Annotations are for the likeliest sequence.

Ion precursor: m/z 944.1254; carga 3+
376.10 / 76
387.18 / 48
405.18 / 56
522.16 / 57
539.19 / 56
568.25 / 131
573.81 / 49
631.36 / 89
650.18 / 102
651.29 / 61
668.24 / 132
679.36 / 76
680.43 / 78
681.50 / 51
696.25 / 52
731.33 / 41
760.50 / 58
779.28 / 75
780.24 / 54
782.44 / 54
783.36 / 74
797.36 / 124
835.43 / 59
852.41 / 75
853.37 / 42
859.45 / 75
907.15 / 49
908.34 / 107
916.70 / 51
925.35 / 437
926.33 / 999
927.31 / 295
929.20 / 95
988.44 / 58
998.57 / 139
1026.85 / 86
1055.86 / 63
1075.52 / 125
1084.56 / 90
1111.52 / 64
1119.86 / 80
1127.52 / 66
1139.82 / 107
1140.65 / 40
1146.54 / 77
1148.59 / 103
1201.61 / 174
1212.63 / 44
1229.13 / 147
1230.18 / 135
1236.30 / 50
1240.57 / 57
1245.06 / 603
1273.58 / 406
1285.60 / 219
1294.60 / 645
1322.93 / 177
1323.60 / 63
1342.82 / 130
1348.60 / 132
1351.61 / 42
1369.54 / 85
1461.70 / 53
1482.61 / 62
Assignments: 631.36 y5; 760.50 y6; 859.45 y7; 988.44 y8; 1075.52 y9; 1146.54 y10; 573.81 y10^2; 1348.60 y12; 1461.70 y13; 731.33 y13^2; 852.41 y15^2; 1119.86 y19^2; 1201.61 y20^2; 1245.06 y21^2; 1294.60 y22^2; 925.35 y23^3; 835.43 b7; 1127.52 b9; 1240.57 b10; 1369.54 b11; 1482.61 b12; 1229.13 b21^2; 1342.82 b23^2; 1351.61 b11-18; 1026.85 b18-18^2; 998.57 y17^2 or b8; 1285.60 b22^2 or y22-18^2
Possible peptides:
* GK[Carbamidomethyl]VSYQDYEIEISDASEVEKEINK, 40%
* [Carbamidomethyl]-GKVSYQDYEIEISDASEVEKEINK, 15%
* GKVSYQD[Carbamidomethyl]YEIEISDASEVEKEINK, 10%
* another sequence or form, 35%

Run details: The sample was taken from Homo sapiens. Sample details: strain: 293T; material: cell lysate; extract: streptavidin affinity purification. Proteins were proteolysed with trypsin. Run on LTQ Orbitrap Velos. Fragment m/z values are accurate only to about 0.5.